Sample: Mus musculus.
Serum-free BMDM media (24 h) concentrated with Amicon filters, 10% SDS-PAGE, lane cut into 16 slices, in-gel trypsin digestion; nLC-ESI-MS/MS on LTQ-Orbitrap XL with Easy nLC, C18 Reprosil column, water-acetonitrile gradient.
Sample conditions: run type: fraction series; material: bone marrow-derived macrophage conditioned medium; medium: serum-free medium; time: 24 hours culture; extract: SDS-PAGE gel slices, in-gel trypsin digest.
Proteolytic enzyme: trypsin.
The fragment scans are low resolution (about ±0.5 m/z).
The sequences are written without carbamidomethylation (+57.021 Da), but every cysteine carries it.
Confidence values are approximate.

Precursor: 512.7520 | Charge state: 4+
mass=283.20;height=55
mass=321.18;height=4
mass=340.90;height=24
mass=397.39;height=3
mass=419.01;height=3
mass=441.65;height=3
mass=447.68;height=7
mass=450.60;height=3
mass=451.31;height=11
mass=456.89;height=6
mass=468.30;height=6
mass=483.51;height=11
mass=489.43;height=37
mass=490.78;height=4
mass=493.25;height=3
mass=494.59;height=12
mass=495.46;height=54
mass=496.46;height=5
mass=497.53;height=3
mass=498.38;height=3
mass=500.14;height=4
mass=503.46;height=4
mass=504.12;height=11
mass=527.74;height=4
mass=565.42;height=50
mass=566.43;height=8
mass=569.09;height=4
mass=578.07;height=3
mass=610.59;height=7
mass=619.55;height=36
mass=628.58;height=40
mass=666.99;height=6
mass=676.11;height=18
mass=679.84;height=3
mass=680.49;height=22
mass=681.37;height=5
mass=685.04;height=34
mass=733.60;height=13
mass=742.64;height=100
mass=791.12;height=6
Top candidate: EFKKESFEETLDPFSSK
Match probability: 0.90
Modifications: none; Theoretical neutral mass: 2046.9786 Da; Explained intensity: 77%; Backbone bonds with an ion: 6 of 16; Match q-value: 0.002; Species: Mus musculus; Measured neutral mass: 2046.979 Da; Residues the ladder does not order: E1-E9, S15-K17
Labelled peaks: y5 2+ at 283.20 | y3 at 321.18 | y6 2+ at 340.90 | y4-NH3 or b11-H2O 3+ at 451.31 | y4 at 468.30 | b12 3+ at 495.46 | y5 at 565.42 | y5 iso1 at 566.43 | b9 2+ at 578.07 | b10-H2O 2+ at 619.55 | b10 2+ at 628.58 | b11-H2O 2+ at 676.11 | y6 at 680.49 | y6 iso1 at 681.37 | b11 2+ at 685.04 | b12-H2O 2+ at 733.60 | b12 2+ at 742.64 | b13 2+ at 791.12